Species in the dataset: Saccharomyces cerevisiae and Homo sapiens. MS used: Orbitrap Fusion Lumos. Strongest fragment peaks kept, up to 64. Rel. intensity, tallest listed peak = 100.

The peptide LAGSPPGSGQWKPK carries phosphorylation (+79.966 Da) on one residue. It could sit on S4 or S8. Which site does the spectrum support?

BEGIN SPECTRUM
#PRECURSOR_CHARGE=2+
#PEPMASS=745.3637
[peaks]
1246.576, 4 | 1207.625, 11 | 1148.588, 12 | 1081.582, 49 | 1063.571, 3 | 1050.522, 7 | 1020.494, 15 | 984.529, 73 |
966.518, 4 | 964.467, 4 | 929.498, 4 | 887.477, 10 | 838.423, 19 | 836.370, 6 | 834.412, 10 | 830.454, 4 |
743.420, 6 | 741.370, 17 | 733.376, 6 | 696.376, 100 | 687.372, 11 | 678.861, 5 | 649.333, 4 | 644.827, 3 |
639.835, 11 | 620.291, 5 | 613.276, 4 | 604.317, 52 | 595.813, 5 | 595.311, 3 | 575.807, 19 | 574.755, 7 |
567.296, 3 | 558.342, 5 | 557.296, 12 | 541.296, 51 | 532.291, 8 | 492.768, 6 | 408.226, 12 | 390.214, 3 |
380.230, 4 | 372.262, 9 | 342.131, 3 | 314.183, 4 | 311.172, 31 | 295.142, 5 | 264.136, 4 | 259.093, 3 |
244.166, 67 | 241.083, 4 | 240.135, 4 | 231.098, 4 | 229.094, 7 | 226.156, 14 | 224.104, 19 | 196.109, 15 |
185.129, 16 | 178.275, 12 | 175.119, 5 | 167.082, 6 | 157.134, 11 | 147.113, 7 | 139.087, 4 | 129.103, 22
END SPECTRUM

ion(s): y8 at 887.477, y9 at 984.529 and y10 at 1081.582 | fits: S4 | does not fit: S8. The modification resides on S4; written in full, LAGS(ph)PPGSGQWKPK.

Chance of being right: 99%
Peak labels:
| m/z | ion |
|---|---|
| 147.11 | y1 |
| 244.17 | y2 |
| 372.26 | y3 |
| 558.34 | y4 |
| 743.42 | y6 |
| 830.45 | y7 |
| 887.48 | y8 |
| 984.53 | y9 |
| 492.77 | y9²⁺ |
| 1081.58 | y10 |
| 541.30 | y10²⁺ |
| 185.13 | b2 |
| 1246.58 | b12 |
| 129.10 | y1-H2O |
| 226.16 | y2-H2O |
| 966.52 | y9-H2O |
| 1063.57 | y10-H2O |
| 532.29 | y10-H2O²⁺ |
| 575.81 | y11-H3PO4²⁺ |
| 1207.63 | y12-H3PO4 |
| 604.32 | y12-H3PO4²⁺ |
| 639.84 | y13-H3PO4²⁺ |
| 311.17 | b4-H3PO4 |
| 408.23 | b5-H3PO4 |
| 649.33 | b8-H3PO4 |
| 834.41 | b10-H3PO4 |
| 1020.49 | b11-H3PO4 |
| 1148.59 | b12-H3PO4 |
| 157.13 | a2 |
| 696.38 | precursor-H3PO4²⁺ |
| 613.28 | PGSGQW internal |